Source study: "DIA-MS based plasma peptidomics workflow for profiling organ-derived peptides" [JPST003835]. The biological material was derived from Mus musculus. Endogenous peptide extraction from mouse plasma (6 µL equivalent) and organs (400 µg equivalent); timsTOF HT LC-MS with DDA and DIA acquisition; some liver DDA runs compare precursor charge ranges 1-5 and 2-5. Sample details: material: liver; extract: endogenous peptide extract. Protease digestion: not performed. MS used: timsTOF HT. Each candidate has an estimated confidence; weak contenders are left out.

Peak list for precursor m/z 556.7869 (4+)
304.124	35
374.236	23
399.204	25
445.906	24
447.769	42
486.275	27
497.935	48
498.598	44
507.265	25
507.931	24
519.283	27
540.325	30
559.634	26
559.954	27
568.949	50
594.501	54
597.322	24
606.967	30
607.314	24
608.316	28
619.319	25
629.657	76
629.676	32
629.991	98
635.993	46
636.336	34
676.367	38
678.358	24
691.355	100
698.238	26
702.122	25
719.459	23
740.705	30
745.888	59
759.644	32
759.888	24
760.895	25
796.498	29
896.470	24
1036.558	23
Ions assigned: 374.24: b7++; 447.77: b8++; 619.32: b11++; 691.36: b13++; 759.89: b14++; 568.95: b15+++
Proposed sequence: HAGRLLVFPMDGSHWLSMLG (confidence 90%)
Modifications: none
Chemical formula: C101H154N28O25S2
Error: +4.7 ppm
Matched intensity: 18%
Backbone bonds with an ion: 6 of 19
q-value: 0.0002